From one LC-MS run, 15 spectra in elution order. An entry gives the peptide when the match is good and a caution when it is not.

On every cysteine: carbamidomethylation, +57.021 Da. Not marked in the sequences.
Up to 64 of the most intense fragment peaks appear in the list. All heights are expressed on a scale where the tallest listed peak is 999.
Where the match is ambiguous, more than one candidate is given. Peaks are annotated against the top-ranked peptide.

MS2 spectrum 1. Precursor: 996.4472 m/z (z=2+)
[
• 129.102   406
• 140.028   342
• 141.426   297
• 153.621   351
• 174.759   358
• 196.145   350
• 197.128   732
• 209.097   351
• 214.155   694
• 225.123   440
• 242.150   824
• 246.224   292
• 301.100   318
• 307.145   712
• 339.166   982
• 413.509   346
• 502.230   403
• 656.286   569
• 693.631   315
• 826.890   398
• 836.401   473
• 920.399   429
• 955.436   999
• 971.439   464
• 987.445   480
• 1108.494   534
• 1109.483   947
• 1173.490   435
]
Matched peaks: 129.102 is y1-H2O | 214.155 is a2 | 225.123 is b2-NH3 | 242.150 is b2 | 307.145 is y2 | 339.166 is b3-NH3 | 502.230 is b4-NH3 | 656.286 is y5-CH4SO | 920.399 is y7
Call: QLNYDAIHDTVHEM(ox)CK picked at isotope +2 [tentative, 60%]

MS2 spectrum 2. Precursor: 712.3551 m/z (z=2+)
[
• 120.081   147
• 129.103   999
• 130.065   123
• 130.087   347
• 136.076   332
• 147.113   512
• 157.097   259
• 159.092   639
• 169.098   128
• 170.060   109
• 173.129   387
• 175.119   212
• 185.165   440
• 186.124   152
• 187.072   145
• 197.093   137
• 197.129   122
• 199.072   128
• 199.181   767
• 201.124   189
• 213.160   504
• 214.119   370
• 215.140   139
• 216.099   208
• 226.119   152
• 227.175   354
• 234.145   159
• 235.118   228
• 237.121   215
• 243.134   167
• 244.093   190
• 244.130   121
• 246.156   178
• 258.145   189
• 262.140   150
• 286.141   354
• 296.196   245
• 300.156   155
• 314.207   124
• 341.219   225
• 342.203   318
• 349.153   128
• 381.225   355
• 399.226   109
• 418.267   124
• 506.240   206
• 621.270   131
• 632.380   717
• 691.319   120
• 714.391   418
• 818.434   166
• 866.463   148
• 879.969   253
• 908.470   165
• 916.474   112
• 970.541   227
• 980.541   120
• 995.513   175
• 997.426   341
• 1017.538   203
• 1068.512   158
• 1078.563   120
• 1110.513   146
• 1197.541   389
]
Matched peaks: 129.103 is y1-H2O | 130.087 is y1-NH3 | 136.076 is Y immonium | 147.113 is y1 | 199.181 is a2 | 227.175 is b2 | 244.130 is y2-H2O | 262.140 is y2 | 296.196 is b3-H2O | 314.207 is b3 | 997.426 is y8 | 1110.513 is y9 | 1197.541 is y10
Call: LLSLN(deam)QNNTYDK [speculative, 30%]; alternatively LLSLNQN(deam)NTYDK [speculative, 20%]; alternatively LLSLNQNN(deam)TYDK [speculative, 20%]; alternatively LLSLNQ(deam)NNTYDK [speculative, 5%]
Localization is not certain.

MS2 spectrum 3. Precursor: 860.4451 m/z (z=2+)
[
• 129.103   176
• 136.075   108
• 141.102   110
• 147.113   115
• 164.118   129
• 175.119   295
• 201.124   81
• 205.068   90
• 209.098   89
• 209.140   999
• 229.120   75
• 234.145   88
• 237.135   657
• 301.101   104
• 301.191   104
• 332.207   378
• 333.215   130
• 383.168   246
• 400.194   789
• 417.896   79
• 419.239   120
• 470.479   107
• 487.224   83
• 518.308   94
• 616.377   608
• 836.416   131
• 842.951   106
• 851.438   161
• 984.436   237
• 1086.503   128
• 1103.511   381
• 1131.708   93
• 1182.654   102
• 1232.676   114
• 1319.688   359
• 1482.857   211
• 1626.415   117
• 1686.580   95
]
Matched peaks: 136.075 is Y immonium | 175.119 is y1 | 383.168 is b4-NH3 | 400.194 is b4 | 487.224 is b5 | 616.377 is y6 | 851.438 is parent-NH3++ | 1103.511 is b11 | 1319.688 is y13
Call: RAGDSPGLYADSGAIIR picked at isotope +1 [good, 90%]
Explained intensity: 37%

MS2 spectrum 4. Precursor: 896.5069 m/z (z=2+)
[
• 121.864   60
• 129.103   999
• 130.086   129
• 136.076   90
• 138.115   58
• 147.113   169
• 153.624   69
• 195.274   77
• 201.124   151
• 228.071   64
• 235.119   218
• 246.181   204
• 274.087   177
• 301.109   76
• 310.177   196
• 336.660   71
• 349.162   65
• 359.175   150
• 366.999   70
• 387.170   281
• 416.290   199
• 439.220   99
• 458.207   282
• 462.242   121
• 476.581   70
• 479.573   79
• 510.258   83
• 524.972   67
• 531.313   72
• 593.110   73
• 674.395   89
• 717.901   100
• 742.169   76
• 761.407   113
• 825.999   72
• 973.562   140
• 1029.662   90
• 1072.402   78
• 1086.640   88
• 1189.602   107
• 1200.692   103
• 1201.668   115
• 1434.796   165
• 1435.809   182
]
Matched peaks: 129.103 is y1-H2O | 130.086 is y1-NH3 | 147.113 is y1 | 201.124 is a2 | 246.181 is y2 | 349.162 is internal-PHN | 416.290 is y4 | 531.313 is y5 | 674.395 is internal-PHNILV | 717.901 is y13++ | 761.407 is y7 | 973.562 is y9 | 1086.640 is y10 | 1200.692 is y11 | 1434.796 is y13 | 1435.809 is y13 13C
Call: DIKPHNILVTEDGIVK picked at isotope +1 [firm, 99%]
Explained intensity: 49%

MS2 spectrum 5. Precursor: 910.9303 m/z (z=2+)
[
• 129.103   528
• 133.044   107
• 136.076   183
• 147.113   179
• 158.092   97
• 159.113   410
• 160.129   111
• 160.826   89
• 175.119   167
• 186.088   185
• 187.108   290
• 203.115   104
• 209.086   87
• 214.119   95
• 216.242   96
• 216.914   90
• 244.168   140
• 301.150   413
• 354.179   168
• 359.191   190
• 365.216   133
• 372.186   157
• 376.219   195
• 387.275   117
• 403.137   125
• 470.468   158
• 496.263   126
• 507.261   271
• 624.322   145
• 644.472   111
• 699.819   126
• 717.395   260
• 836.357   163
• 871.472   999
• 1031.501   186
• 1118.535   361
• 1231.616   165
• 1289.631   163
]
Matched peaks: 129.103 is y1-H2O | 133.044 is C(cam) immonium | 147.113 is y1 | 158.092 is internal-NA-CO | 159.113 is a2 | 186.088 is internal-NA | 187.108 is b2 | 214.119 is internal-VN | 301.150 is b3 | 354.179 is b4-H2O | 359.191 is y3-NH3 | 365.216 is internal-PGPL | 372.186 is b4 | 376.219 is y3 | 403.137 is internal-NACG | 507.261 is y4 | 624.322 is internal-PGPLMQ | 717.395 is y6 | 871.472 is y8 | 1031.501 is y9 | 1118.535 is y10 | 1231.616 is y11
Call: SVNACGLSCPGPLMQTK picked at isotope +1 [firm, 99%]
Explained intensity: 74%

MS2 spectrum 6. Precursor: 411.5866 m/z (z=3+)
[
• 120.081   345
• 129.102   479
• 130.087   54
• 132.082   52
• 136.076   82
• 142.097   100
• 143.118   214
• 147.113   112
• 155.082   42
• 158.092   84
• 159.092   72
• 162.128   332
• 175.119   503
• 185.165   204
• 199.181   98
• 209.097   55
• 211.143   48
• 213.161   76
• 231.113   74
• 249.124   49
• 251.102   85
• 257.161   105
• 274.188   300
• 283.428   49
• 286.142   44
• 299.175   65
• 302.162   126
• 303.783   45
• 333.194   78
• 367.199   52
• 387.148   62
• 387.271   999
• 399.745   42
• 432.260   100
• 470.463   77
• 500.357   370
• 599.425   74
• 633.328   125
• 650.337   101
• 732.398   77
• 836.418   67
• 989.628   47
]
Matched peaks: 120.081 is F immonium | 158.092 is y1-NH3 | 175.119 is y1 | 185.165 is internal-VI-CO | 213.161 is internal-VI | 257.161 is y2-NH3 | 274.188 is y2 | 387.271 is y3 | 500.357 is y4 | 599.425 is y5 | 633.328 is b5 | 732.398 is b6
Call: IKEFDVIIVR picked at isotope +1 [firm, 98%]
Explained intensity: 53%

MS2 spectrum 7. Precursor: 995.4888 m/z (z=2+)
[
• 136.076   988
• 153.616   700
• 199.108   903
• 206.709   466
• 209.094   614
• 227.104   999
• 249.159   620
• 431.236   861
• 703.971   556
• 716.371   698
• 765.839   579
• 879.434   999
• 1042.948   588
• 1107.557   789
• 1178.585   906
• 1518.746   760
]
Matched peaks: 136.076 is Y immonium | 199.108 is internal-PT | 209.094 is internal-PE-H2O | 227.104 is internal-PE | 431.236 is y3 | 716.371 is y6 | 879.434 is y7 | 1107.557 is y9 | 1178.585 is y10 | 1518.746 is y14
Call: LMPEPTAAALDYGIDQQR picked at isotope +1 [good, 90%]
Explained intensity: 71%

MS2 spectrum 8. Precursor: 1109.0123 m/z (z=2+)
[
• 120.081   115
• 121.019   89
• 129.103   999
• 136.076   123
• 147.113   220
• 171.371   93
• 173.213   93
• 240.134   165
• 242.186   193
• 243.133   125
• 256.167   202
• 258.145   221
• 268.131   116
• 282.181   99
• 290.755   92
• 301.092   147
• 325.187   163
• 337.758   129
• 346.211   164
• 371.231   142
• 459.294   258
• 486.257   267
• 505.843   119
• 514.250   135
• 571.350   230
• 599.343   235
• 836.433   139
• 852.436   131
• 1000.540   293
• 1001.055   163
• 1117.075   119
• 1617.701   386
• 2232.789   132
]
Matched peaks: 120.081 is F immonium | 129.103 is y1-H2O | 136.076 is Y immonium | 147.113 is y1 | 242.186 is b2 | 258.145 is y2-NH3 | 346.211 is y3 | 371.231 is b3 | 459.294 is y4 | 486.257 is b4 | 571.350 is a5 | 599.343 is b5 | 852.436 is y7 | 1617.701 is y13
Call: LKEDLPECYSEFMDIAQK picked at isotope +1 [good, 90%]
Explained intensity: 59%

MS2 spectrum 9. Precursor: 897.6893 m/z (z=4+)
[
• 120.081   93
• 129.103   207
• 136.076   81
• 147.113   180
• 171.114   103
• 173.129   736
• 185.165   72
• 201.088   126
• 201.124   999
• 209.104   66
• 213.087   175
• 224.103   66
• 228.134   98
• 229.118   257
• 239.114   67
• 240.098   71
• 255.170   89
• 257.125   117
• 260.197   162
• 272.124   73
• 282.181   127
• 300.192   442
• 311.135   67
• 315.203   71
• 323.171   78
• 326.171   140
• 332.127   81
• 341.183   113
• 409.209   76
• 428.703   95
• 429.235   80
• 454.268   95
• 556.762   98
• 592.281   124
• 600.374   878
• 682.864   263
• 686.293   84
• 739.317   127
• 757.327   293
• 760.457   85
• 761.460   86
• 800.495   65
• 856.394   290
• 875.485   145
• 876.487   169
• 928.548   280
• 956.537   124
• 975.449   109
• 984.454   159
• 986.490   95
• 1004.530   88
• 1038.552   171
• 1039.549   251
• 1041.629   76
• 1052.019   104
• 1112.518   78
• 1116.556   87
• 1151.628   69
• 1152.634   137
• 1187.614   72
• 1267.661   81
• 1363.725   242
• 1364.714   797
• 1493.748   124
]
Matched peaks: 120.081 is F immonium | 129.103 is y1-H2O | 147.113 is y1 | 209.104 is b2 | 260.197 is y2 | 272.124 is internal-AEA | 282.181 is internal-SVI-H2O | 300.192 is internal-SVI | 341.183 is internal-PGSV | 428.703 is b9++ | 454.268 is internal-PGSVI | 556.762 is b11++ | 592.281 is b12++ | 600.374 is y6 | 686.293 is b7 | 739.317 is b8-H2O | 757.327 is b8 | 800.495 is y8 | 856.394 is b9 | 928.548 is y10 | 984.454 is b10 | 986.490 is y19++ | 1041.629 is y11 | 1052.019 is y20++ | 1112.518 is b11 | 1493.748 is y29++
Call: HAFEGGSAVQQAEAVMADEDNEKEIGASIPGSVIK picked at isotope +3 [good, 90%]
Explained intensity: 41%

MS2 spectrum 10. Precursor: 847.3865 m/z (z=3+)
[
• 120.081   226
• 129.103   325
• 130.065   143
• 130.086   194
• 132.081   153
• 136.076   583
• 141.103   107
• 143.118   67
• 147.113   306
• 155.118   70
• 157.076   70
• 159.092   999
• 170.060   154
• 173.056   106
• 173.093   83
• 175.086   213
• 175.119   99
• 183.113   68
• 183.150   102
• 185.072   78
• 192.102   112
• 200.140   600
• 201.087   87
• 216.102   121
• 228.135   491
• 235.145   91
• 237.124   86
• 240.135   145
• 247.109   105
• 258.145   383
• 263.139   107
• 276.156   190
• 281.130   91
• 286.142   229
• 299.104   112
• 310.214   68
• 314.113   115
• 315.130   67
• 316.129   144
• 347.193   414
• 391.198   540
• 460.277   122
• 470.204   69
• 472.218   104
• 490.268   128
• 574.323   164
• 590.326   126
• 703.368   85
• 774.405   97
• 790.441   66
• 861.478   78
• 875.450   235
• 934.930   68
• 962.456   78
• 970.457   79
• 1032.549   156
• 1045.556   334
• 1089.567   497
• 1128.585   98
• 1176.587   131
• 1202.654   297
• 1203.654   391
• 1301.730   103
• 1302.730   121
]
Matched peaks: 120.081 is F immonium | 129.103 is y1-H2O | 130.086 is y1-NH3 | 136.076 is Y immonium | 147.113 is y1 | 159.092 is W immonium | 173.056 is b2 | 173.093 is internal-TA | 200.140 is internal-NI-CO | 201.087 is internal-EA | 228.135 is internal-NI | 258.145 is a3 | 276.156 is y2 | 286.142 is b3 | 315.130 is internal-AEN | 316.129 is internal-WE | 347.193 is y3 | 460.277 is y4 | 472.218 is b4 | 574.323 is y5 | 703.368 is y6 | 774.405 is y7 | 875.450 is y8 | 934.930 is y16++ | 970.457 is y17++ | 1045.556 is y10
Call: DGLWEAFN(deam)NYHM(ox)GITAENIAEK [tentative, 45%]; alternatively DGLWEAFNN(deam)YHM(ox)GITAENIAEK [tentative, 45%]
Localization is not certain.

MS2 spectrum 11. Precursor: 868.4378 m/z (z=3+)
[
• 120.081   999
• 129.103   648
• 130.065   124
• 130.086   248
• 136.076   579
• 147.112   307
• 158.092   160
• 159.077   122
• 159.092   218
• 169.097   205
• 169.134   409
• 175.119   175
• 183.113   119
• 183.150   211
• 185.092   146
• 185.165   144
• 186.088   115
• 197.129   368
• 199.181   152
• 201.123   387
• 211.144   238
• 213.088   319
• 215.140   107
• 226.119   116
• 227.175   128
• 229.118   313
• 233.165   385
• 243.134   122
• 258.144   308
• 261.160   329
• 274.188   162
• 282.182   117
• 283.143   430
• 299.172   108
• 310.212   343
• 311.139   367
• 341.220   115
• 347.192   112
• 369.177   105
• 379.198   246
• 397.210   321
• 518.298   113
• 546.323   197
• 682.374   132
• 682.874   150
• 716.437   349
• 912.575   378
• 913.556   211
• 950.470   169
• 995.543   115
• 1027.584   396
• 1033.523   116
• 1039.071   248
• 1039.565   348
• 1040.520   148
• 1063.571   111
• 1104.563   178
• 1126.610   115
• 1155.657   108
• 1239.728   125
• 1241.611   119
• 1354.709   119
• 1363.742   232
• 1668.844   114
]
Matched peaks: 120.081 is F immonium | 136.076 is Y immonium | 158.092 is y1-NH3 | 175.119 is y1 | 283.143 is a2 | 299.172 is internal-NAL | 311.139 is b2 | 347.192 is y5-NH3++ | 682.374 is y11++ | 682.874 is y11++ 13C | 1040.520 is y8 | 1363.742 is y11
Call: YFIVNALECEPLLQSDKYLMR picked at isotope +1 [tentative, 40%]; alternatively YFIVN(deam)ALECEPLLQSDKYLMR [speculative, 10%]
A deamidated peptide is hard to tell from a heavier isotope of the unmodified one.

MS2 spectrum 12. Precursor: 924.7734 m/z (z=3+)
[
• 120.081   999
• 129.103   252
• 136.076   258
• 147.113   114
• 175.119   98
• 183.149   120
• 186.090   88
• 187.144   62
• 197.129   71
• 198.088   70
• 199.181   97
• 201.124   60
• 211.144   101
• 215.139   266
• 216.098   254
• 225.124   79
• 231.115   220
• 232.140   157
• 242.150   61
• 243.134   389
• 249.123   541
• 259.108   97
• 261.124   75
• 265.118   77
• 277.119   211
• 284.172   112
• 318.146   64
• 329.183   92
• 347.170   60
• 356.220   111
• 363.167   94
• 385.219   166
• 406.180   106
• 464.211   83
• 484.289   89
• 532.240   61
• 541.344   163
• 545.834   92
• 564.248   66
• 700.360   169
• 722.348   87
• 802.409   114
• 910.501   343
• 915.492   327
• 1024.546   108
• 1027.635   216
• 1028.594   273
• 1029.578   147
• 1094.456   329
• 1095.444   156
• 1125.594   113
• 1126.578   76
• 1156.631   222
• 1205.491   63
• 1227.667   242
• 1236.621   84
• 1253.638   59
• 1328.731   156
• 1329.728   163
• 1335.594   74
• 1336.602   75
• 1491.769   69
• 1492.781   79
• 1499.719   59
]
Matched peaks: 120.081 is F immonium | 129.103 is y1-H2O | 147.113 is y1 | 249.123 is a2 | 259.108 is b2-H2O | 277.119 is b2 | 284.172 is y2 | 329.183 is internal-SQL | 363.167 is internal-SQF | 385.219 is y3 | 406.180 is b3-H2O | 484.289 is y4 | 564.248 is b5-H2O | 700.360 is y6 | 910.501 is y8 | 1024.546 is y9 | 1125.594 is y10 | 1236.621 is y11-NH3 | 1253.638 is y11 | 1499.719 is y13
Call: EFFGTSQLSQFMDQTNPLSEVTHK picked at isotope +1 [good, 90%]
Explained intensity: 39%

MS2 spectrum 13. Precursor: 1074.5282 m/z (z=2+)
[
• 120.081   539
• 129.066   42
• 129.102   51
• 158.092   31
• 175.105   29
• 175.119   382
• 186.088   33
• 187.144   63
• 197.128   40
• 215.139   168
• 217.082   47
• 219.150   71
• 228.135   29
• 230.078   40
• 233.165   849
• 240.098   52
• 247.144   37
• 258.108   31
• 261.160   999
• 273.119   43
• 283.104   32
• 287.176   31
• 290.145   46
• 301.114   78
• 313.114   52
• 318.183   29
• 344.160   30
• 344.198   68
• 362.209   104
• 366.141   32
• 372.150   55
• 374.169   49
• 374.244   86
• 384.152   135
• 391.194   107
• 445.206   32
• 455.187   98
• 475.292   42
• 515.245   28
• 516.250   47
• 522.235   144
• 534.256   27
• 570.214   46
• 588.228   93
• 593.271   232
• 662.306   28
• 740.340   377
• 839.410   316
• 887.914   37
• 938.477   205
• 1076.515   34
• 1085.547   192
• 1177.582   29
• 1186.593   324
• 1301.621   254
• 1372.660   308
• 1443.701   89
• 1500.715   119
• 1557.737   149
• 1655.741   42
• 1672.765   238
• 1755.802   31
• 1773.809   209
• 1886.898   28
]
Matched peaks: 158.092 is y1-NH3 | 175.119 is y1 | 273.119 is y2-NH3 | 290.145 is y2 | 313.114 is b4-H2O | 384.152 is b5-H2O | 515.245 is b6 | 516.250 is y4
Call: GTDGAIEEAYRLAREEPDR [speculative, 35%]

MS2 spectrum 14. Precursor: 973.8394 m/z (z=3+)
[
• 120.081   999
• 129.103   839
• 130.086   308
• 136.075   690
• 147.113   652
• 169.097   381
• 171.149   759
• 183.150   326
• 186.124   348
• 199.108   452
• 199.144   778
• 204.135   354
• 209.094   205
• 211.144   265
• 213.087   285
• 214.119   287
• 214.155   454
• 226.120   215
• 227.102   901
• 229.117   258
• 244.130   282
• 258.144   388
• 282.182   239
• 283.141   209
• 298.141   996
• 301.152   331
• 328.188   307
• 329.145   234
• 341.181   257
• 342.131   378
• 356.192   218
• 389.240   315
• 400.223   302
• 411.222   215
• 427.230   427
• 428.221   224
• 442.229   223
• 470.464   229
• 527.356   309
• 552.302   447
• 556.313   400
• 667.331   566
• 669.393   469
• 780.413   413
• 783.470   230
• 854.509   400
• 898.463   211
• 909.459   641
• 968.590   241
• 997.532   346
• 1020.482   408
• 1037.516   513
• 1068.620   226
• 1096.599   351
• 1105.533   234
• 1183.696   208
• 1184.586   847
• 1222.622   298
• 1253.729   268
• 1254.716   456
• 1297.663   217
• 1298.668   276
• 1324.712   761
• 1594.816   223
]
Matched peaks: 120.081 is F immonium | 129.103 is y1-H2O | 130.086 is y1-NH3 | 136.075 is Y immonium | 147.113 is y1 | 171.149 is internal-VV-CO | 186.124 is internal-VN-CO | 199.144 is internal-VV | 213.087 is internal-DP | 214.119 is internal-VN | 226.120 is b2-H2O | 227.102 is b2-NH3 | 229.117 is internal-LD | 244.130 is b2 | 258.144 is y2-H2O | 298.141 is internal-PEA | 328.188 is internal-VLD | 329.145 is internal-GN(deam)GV | 342.131 is internal-DPE | 389.240 is y3 | 411.222 is internal-PEAL | 552.302 is y4 | 556.313 is b5 | 667.331 is y5 | 669.393 is b6 | 780.413 is y6 | 898.463 is b9 | 909.459 is y7 | 997.532 is b10 | 1020.482 is y8-NH3 | 1037.516 is y8 | 1096.599 is b11 | 1184.586 is y9 | 1297.663 is y10 | 1298.668 is y10 13C | 1324.712 is b13
Call: DKVNVIGN(deam)GVVLDPEALFQEIDYLEK picked at isotope +1 [good, 90%]
Explained intensity: 68%

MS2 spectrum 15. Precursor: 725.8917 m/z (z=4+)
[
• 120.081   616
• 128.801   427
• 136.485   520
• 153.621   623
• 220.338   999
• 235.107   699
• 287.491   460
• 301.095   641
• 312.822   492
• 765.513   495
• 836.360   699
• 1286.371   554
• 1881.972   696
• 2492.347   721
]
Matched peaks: no assignments
Call: no reliable match

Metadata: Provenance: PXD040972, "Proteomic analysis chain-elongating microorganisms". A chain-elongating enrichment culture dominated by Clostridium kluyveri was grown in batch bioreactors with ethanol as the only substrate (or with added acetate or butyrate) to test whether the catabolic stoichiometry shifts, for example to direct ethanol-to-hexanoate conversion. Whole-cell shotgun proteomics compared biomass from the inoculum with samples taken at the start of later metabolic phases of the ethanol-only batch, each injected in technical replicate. The sample was digested using trypsin. Peptides were fragmented with HCD and the spectra were recorded on Q Exactive.